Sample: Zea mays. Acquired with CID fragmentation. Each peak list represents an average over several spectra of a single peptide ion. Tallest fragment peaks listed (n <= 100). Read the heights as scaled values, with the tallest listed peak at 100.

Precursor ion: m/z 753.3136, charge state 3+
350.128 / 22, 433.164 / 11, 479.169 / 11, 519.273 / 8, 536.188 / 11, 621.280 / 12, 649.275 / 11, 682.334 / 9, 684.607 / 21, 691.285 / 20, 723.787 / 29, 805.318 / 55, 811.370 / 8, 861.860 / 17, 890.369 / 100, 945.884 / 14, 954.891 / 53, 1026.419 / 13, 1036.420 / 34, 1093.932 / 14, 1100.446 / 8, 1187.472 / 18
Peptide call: ADYEGLYC[Carbamidomethyl]VSC[Carbamidomethyl]EEYKDEK [99%]
Chemical formula: C96H140N22O37S2
Calculated mass: 2256.9191 Da
Matched intensity: 91%
Bond coverage: 12 of 17
Order taken from the database: C8-V9, C11-E12, K15-K18
Interpreted peaks:
890.369 → y14^2+
805.318 → y12^2+
954.891 → y15^2+
1036.420 → y16^2+
723.787 → y11^2+
350.128 → b3
691.285 → y16^3+
1187.472 → y9
861.860 → y13^2+
1093.932 → y17^2+
945.884 → y15-H2O^2+
621.280 → a6
649.275 → b6
479.169 → b4
536.188 → b5
682.334 → y5
1100.446 → y8
811.370 → y6
519.273 → y4